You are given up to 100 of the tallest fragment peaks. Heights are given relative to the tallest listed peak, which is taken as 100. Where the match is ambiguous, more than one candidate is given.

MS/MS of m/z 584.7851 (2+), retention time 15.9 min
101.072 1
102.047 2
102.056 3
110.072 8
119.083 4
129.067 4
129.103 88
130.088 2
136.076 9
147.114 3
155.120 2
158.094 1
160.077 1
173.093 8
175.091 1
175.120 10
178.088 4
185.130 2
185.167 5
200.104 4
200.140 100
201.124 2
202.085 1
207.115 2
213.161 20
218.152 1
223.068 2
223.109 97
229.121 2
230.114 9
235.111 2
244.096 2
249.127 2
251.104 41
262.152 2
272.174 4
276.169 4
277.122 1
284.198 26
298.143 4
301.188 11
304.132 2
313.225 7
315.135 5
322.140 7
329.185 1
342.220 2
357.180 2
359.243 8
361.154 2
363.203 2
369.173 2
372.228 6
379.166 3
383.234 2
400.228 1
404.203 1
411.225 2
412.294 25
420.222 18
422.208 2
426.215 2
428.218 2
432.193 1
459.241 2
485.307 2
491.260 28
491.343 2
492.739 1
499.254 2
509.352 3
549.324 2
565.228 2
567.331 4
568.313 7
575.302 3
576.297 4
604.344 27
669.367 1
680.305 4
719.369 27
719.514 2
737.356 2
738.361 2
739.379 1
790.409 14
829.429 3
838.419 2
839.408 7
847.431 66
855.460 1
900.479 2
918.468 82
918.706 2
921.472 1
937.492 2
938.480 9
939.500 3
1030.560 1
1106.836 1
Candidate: SYAGADLAGTSR
Confidence in the match: 99%
PTMs: none; Mass error: +3.1 ppm; Cleavages seen: 10 of 11; Observed mass: 1167.556 Da
Labelled peaks:
- int(AG-CO), 101.072
- int(AG), 129.067
- imm. Y, 136.076
- y1-NH3, 158.094
- y1, 175.120
- int(LA), 185.130
- int(AGA), 200.104
- int(DL-CO), 201.124
- int(YA-CO), 207.115
- a2, 223.109
- int(DL), 229.121
- int(AGT), 230.114
- int(YA), 235.111
- int(GAD), 244.096
- b2, 251.104
- y2, 262.152
- b3-H2O, 304.132
- b3, 322.140
- int(GADL), 357.180
- b4-H2O, 361.154
- y3, 363.203
- b4, 379.166
- y4, 420.222
- b5-H2O, 432.193
- y5, 491.260
- b6, 565.228
- y6, 604.344
- y7, 719.369
- y8, 790.409
- y9, 847.431
- y10, 918.468

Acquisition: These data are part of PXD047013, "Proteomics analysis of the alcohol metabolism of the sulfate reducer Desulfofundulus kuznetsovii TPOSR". Origin (species): Desulfofundulus sp. TPOSR. The sample: strain: TPOSR (DSM 110707); genome: GCF_011393055.1; material: cells; treatment: lactate (20 mM) as electron donor; time: mid-exponential phase. Proteins were subjected to digestion with trypsin. Data were collected with HCD fragmentation on Orbitrap Exploris 480.